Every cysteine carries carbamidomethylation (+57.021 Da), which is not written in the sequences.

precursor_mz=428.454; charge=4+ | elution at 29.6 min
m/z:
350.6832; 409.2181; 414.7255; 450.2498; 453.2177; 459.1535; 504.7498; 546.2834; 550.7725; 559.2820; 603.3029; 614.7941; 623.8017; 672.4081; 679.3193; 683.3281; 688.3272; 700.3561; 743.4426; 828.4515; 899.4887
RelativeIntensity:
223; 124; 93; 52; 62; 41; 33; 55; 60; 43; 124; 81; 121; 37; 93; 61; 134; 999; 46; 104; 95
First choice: TSFEEW(diox)AKPGHFSR [probable, 90%]
Elemental formula: C77H107N21O24
Theoretical neutral mass: 1709.7798 Da
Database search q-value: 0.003
Assignments: {"y6(2+)": 350.6832, "y3": 409.2181, "y7(2+)": 414.7255, "y8(2+)": 450.2498, "y4": 546.2834, "y9-NH3(2+)": 550.7725, "y9(2+)": 559.2820, "y5": 603.3029, "y10-H2O(2+)": 614.7941, "y10(2+)": 623.8017, "y11-H2O(2+)": 679.3193, "y6-NH3": 683.3281, "y11(2+)": 688.3272, "y6": 700.3561, "y7": 828.4515, "y8": 899.4887}

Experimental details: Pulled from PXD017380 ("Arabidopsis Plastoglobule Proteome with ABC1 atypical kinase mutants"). The origin of the sample is Arabidopsis thaliana. Sample conditions: strain: Col-0; time: 2.5 weeks growth; medium: soil, 16 hour photoperiod. Protease: trypsin. Instrument of acquisition: Q Exactive.